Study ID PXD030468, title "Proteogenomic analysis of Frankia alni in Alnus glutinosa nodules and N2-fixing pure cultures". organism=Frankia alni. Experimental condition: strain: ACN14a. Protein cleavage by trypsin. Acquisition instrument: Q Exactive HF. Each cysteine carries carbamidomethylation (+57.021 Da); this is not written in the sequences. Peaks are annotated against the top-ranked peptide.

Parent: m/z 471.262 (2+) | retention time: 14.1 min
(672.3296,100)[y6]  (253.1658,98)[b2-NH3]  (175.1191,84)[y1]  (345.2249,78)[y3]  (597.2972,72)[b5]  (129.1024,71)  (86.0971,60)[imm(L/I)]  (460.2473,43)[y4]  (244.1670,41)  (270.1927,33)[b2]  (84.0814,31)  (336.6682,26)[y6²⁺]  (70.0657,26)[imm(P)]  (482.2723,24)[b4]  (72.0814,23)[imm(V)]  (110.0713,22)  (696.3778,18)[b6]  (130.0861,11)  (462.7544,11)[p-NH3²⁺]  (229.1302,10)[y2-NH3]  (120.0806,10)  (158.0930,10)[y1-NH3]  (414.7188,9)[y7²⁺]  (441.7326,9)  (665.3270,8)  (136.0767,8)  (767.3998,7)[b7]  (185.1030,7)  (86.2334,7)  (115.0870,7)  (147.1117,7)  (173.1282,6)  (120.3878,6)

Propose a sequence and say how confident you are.
IRPDDVAR (0.99)

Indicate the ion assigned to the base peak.
At m/z 672.3296 the ion is y6, which denotes the last 6 residues (PDDVAR), charge 1+.

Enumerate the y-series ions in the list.
y1, y3, y4, y6 and y7.